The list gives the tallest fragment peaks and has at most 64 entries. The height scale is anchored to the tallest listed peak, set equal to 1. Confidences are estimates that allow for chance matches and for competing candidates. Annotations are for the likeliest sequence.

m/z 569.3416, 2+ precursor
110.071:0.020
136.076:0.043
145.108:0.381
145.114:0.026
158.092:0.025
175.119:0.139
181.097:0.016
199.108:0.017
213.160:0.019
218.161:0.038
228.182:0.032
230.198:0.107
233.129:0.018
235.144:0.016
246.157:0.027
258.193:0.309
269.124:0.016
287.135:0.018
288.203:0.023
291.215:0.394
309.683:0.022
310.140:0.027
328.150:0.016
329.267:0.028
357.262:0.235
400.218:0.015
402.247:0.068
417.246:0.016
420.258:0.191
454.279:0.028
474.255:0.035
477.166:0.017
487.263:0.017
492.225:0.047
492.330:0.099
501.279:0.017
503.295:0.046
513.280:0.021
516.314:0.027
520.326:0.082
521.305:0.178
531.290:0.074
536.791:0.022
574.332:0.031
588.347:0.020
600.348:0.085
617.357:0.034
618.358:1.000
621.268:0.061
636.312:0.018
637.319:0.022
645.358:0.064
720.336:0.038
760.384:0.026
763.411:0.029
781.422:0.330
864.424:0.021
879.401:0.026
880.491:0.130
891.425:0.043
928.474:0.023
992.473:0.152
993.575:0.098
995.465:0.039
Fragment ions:
y1 291.215
y2 420.258
y3 521.305
y4 618.358
y4++ 309.683
y5 781.422
y6 880.491
b1 258.193
b2 357.262
b3 520.326
y2-H2O 402.247
y3-H2O 503.295
y4-H2O 600.348
y5-H2O 763.411
a1 230.198
a2 329.267
a3 492.330
internal-PT-H2O 181.097
internal-PT 199.108
internal-PTE-H2O 310.140
internal-PTE 328.150
immonium Y 136.076
tag ion 145.108
Top hit: [iTRAQ4plex]-IVYPTEK[iTRAQ4plex]
Assignment confidence: 99%
Also possible: n/a
Modifications: an iTRAQ 4-plex tag on the N-terminus and an iTRAQ 4-plex tag on K7; Calculated mass: 1136.6685 Da; Mass error: +0.1 ppm; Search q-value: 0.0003; Source protein: LIM and SH3 domain protein 1 (Lasp1, Q61792); Precursor neutral mass: 1136.669 Da

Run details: Sample species: Mus musculus. Conditions of this sample: material: sperm; itraq mix: Cmtm4 knockout and wild type. Protease: trypsin. Instrument of acquisition: Q Exactive.